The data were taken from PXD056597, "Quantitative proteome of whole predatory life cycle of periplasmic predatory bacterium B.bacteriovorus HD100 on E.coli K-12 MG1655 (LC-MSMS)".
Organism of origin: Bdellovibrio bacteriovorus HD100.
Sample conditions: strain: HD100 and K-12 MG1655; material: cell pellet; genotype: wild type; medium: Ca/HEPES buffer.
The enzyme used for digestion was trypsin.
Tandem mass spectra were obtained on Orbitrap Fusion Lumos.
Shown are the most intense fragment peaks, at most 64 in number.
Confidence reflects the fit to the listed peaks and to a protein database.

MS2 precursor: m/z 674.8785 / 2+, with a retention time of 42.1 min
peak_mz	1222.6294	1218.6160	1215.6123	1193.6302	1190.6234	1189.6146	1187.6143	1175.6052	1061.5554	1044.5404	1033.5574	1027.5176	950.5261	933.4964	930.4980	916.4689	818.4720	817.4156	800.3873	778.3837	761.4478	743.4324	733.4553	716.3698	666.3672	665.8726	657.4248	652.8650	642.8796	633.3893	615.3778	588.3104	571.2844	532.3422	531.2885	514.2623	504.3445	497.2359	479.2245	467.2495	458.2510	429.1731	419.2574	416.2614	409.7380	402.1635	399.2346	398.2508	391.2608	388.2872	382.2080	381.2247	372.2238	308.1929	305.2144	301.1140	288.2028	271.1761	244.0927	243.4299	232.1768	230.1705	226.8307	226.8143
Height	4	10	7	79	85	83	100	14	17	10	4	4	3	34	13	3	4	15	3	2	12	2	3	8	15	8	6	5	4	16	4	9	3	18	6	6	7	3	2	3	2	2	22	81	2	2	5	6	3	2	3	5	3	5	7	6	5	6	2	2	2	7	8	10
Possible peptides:
* (tmtpro)-NLTQGDQIR (confidence 99%)
Calculated monoisotopic mass: 1347.7431 Da
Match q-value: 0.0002
From protein: Outer membrane beta-barrel domain-containing protein (Bd3275, Q6MI93)
Position in protein: 31-39
Species: Bdellovibrio bacteriovorus
Measured neutral mass: 1347.742 Da
Order not shown by the fragments: I8-R9
Peaks accounted for:
244.0927	internal DQ
271.1761	y2-NH3+
288.2028	y2+
301.1140	internal QGD
305.2144	intact tag
391.2608	a1+
398.2508	y3-H2O+
399.2346	y3-NH3+
402.1635	internal TQGD
416.2614	y3+
419.2574	b1+
429.1731	internal QGDQ
504.3445	a2+
514.2623	y4-NH3+
531.2885	y4+
532.3422	b2+
571.2844	y5-NH3+
588.3104	y5+
615.3778	b3-H2O+
633.3893	b3+
665.8726	prec-H2O++
666.3672	prec-NH3++
716.3698	y6+
733.4553	a4+
743.4324	b4-H2O+
761.4478	b4+
800.3873	y7-NH3+
817.4156	y7+
818.4720	b5+
916.4689	b6-NH3+
930.4980	y8+
933.4964	b6+
1033.5574	a7+
1061.5554	b7+